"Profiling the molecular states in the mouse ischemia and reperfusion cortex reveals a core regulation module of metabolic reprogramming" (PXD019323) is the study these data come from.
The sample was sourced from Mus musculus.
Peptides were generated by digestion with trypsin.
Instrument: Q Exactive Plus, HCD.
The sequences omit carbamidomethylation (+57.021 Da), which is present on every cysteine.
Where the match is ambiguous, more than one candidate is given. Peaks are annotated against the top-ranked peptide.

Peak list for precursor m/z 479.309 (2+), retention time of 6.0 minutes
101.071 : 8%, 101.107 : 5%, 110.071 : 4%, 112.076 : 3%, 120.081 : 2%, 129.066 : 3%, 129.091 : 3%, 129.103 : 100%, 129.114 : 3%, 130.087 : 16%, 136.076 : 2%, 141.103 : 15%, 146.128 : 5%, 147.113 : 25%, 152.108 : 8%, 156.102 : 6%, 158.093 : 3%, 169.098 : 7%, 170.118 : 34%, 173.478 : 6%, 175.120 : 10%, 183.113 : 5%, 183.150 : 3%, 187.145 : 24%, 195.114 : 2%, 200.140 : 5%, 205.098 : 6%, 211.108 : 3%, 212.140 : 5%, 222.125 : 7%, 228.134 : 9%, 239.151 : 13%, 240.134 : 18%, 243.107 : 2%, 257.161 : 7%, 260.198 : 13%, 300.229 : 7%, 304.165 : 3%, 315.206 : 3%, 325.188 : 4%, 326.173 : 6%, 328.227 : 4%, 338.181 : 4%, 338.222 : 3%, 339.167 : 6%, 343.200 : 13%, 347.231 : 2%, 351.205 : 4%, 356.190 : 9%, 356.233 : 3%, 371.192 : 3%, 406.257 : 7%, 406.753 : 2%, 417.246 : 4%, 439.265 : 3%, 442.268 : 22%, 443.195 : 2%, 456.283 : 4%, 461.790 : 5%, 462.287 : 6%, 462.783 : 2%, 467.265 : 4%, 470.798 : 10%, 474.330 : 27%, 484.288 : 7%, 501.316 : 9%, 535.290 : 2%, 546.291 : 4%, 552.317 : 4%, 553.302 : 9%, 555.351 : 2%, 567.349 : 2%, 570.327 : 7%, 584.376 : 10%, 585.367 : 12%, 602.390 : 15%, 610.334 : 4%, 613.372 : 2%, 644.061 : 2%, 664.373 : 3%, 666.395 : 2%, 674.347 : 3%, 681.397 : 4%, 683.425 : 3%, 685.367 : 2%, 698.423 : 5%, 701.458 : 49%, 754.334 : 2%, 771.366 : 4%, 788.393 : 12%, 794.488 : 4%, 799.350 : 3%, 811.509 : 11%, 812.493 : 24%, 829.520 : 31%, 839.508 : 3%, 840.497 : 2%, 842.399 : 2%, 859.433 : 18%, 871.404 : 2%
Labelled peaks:
147.113	y1 +K
260.198	y2 +L
474.330	y3 +K[hydroxyisobutyryl]
602.390	y4 +Q
701.458	y5 +V
829.520	y6 +Q
257.161	b2 +KQ
356.233	b3 +V
484.288	b4 +Q
698.423	b5 +K[hydroxyisobutyryl]
811.509	b6 +L
406.257	b6(2+)
129.103	y1-H2O
130.087	y1-NH3
584.376	y4-H2O
585.367	y4-NH3
812.493	y6-NH3
406.753	y6-NH3(2+)
239.151	b2-H2O
240.134	b2-NH3
338.222	b3-H2O
467.265	b4-NH3
681.397	b5-NH3
101.107	a1
470.798	p-NH3(2+)
442.268	internal-VQK[hydroxyisobutyryl]
456.283	internal-QK[hydroxyisobutyryl]L
555.351	internal-VQK[hydroxyisobutyryl]L
570.327	internal-QVQK[hydroxyisobutyryl]
101.071	Q immonium
Peptide call: KQVQK[hydroxyisobutyryl]LK
Conf.: 0.90
Theoretical neutral mass: 956.6019 Da
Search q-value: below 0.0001
Order taken from the database: none